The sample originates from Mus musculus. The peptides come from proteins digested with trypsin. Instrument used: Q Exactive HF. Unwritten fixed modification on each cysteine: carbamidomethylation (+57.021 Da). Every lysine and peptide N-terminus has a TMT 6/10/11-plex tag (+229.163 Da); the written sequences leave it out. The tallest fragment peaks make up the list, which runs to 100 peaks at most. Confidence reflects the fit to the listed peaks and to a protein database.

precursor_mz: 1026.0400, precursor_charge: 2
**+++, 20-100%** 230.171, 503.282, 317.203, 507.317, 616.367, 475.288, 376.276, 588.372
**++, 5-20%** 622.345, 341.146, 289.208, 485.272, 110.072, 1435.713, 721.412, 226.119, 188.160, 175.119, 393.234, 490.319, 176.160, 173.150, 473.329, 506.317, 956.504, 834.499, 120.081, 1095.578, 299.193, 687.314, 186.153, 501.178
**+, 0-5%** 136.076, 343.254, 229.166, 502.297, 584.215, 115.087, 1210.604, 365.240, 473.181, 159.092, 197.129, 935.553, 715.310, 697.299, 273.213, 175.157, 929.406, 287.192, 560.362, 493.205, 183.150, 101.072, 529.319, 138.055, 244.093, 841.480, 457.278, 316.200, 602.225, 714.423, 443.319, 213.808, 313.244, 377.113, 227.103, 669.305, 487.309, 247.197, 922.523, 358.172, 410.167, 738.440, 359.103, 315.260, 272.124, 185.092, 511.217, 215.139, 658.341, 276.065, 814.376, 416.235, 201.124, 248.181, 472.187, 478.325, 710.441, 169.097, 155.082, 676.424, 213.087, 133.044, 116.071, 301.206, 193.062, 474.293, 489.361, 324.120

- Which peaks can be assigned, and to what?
  - y1 +K, 376.276
- y2 +M, 507.317
- y3 +D, 622.345
- y4 +V, 721.412
- y5 +L, 834.499
- y6 +T, 935.553
- y7 +C, 1095.578
- y8 +D, 1210.604
- y10 +PQ, 1435.713
- b1 +S, 317.203
- b2 +W, 503.282
- b3 +L, 616.367
- b5 +PQ, 841.480
- b6 +D, 956.504
- b2-H2O, 485.272
- a1, 289.208
- a2, 475.288
- a3, 588.372
- int(TL-H2O), 197.129
- int(TL), 215.139
- int(PQ), 226.119
- int(QD), 244.093
- int(DC), 276.065
- int(PQD), 341.146
- int(DCT-H2O), 359.103
- int(DCT), 377.113
- int(PQDC), 501.178
- int(PQDCT), 602.225
- int(PQDCTL), 715.310
- Q immonium, 101.072
- C(cam) immonium, 133.044
- W immonium, 159.092
- intact tag, 230.171

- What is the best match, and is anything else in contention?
  SWLPQDCTLVDMK, probability 99%

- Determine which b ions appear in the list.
  b1, b2, b3, b5 and b6.